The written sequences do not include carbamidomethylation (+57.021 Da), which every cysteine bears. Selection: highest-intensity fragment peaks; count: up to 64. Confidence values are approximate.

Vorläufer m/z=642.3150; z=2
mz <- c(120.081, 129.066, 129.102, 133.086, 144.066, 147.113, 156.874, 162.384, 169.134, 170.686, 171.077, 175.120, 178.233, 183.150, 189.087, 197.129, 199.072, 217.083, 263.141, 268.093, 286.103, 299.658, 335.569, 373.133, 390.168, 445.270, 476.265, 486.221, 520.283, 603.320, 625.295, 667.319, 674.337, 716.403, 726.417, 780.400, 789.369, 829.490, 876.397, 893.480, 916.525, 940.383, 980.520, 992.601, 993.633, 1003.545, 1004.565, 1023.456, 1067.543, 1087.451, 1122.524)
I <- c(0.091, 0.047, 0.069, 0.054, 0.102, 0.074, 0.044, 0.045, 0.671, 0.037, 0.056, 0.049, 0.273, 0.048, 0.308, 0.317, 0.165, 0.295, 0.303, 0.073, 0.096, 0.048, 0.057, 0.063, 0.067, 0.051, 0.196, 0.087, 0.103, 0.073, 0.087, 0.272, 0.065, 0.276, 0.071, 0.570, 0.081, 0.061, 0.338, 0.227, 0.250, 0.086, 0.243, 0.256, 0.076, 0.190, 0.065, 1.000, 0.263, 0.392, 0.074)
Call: DTSSLIM(ox)ELMK
Match confidence: 90%
Competing matches: DTSSLIMELM(ox)K (prob. 10%)
The peaks do not settle the modification site.
PTMs: oxidation on M7
Formula: C53H94N12O20S2
Precursor error: +0.4 ppm
Bonds covered: 7 of 10
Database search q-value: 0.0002
Interpreted peaks under the best match: y(6) 780.400 | a(2) 189.087 | b(2) 217.083 | y(6)-64 716.403 | y(5) 667.319 | y(9) 1067.543 | y(8)-64 916.525 | y(8) 980.520 | y(7) 893.480 | y(9)-64 1003.545 | b(2)-18 199.072 | y(4) 520.283 | b(3)-18 286.103 | b(5)-18 486.221 | y(1) 147.113 | y(5)-64 603.320 | y(1)-18 129.102 | IM(ox)E internal 390.168 | b(4)-18 373.133 | y(7)-64 829.490

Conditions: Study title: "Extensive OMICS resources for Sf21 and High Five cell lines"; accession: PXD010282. The study covers Spodoptera frugiperda and Trichoplusia ni. Sample conditions: strain: High Five; material: cells; extract: tryptic peptides, high pH reversed-phase prefractionated; method: MaxQuant Andromeda peak list, HCD FTMS. The protein sample was treated with trypsin for digestion. Multiply charged fragments may be listed at their singly charged m/z, since the data were charge-deconvoluted.